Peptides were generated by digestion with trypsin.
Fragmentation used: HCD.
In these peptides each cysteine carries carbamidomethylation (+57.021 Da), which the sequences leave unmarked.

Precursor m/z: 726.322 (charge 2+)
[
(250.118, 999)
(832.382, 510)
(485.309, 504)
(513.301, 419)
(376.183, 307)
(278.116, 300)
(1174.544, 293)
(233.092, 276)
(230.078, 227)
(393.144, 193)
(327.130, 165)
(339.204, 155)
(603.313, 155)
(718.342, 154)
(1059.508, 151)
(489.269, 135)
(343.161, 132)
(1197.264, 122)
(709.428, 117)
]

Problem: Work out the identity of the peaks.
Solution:
mz,ion
376.183,y3 +NDK
489.269,y4 +I
603.313,y5 +N
718.342,y6 +D
832.382,y7 +N
1059.508,y9 +NI
1174.544,y10 +D
278.116,b2 +NY
393.144,b3 +D
250.118,a2
230.078,DN internal
343.161,DNI internal

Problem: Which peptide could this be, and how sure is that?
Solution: NYDNINDNINDK
Probability: 99%